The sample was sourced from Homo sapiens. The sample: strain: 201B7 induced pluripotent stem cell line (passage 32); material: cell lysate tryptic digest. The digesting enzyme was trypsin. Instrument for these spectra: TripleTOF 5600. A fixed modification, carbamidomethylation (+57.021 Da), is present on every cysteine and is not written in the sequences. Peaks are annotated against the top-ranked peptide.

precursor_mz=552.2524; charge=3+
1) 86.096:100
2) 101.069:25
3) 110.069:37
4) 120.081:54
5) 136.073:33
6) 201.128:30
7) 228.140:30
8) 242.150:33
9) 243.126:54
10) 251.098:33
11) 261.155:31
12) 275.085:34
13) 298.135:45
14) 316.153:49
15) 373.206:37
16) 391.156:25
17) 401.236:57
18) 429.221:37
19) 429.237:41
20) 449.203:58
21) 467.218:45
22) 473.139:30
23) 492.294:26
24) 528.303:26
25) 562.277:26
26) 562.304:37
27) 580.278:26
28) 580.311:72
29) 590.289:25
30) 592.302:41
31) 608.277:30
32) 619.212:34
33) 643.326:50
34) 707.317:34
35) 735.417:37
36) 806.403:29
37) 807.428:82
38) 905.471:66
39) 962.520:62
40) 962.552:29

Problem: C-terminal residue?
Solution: That is leucine or isoleucine (L/I).

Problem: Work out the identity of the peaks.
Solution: y5 at 590.289, b2 at 201.128, b3 at 316.153, b4 at 429.237, b5 at 528.303, b6 at 643.326, b7 at 806.403, b8 at 905.471, y2-18 at 242.150, b3-18 at 298.135, Imm-L/I at 86.096, Imm-Y at 136.073

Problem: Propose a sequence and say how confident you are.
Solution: VTDLVDYVCNSEQL
Conf.: 0.99
Alternatives: none

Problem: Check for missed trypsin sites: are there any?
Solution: Zero missed sites.